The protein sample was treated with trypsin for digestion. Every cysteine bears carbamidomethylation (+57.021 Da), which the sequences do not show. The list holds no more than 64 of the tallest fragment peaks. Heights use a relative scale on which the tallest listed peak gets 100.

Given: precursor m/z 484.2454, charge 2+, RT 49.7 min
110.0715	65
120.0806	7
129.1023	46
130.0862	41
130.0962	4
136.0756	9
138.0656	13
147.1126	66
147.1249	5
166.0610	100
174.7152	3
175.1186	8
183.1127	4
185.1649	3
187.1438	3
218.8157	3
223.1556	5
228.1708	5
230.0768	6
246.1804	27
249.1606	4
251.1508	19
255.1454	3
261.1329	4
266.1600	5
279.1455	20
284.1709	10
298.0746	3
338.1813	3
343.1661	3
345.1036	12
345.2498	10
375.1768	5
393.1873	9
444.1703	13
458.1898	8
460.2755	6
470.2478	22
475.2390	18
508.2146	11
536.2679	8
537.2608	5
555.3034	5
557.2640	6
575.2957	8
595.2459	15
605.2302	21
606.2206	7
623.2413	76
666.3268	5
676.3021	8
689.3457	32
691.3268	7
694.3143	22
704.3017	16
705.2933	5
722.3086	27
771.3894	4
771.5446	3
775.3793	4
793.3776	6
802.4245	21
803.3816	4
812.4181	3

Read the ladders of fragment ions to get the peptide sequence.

Precursor m/z = 484.2454, charge = 2+, neutral mass = 966.476 Da.

y-ion series, C-terminus onward, starting at 19.018 (water plus a proton):
y1 147.1126: +128.0948 = K
y2 246.1804: +99.0678 = V
y3 345.2498: +99.0694 = V
y4 460.2755: +115.0257 = D
y6 689.3457: +229.0702 = a gap that may be D + N (this step gives no order)
y7 802.4245: +113.0788 = L/I
The last y ion falls 165.06 short of MH+, which corresponds to H with the terminal +27.99

b series, reading in from the N-terminus, initial value a proton (1.007):
b1 166.0610: +165.0537 = H with the terminal +27.99
b2 279.1455: +113.0845 = L/I
b3 393.1873: +114.0418 = N
b4 508.2146: +115.0273 = D
b5 623.2413: +115.0267 = D
b6 722.3086: +99.0673 = V
MH+ less water exceeds the last b ion by 227.16, corresponding to a gap that may be K + V (this step gives no order)

Matched to (+27.99)-HLNDDVVK, 966.477 Da calc. Telling L from I takes more than these masses.

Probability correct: 0.90
Assigned peaks:
mz,ion
110.07,imm. H
129.10,y1-H2O
130.09,y1-NH3
138.07,a1
147.11,y1
166.06,b1
228.17,y2-H2O
230.08,internal ND
246.18,y2
251.15,a2
261.13,b2-H2O
279.15,b2
345.10,internal NDD
345.25,y3
375.18,b3-H2O
393.19,b3
444.17,internal NDDV
458.19,internal LNDD
460.28,y4
475.24,p-H2O 2+
508.21,b4
595.25,a5
605.23,b5-H2O
606.22,b5-NH3
623.24,b5
689.35,y6
694.31,a6
704.30,b6-H2O
722.31,b6
802.42,y7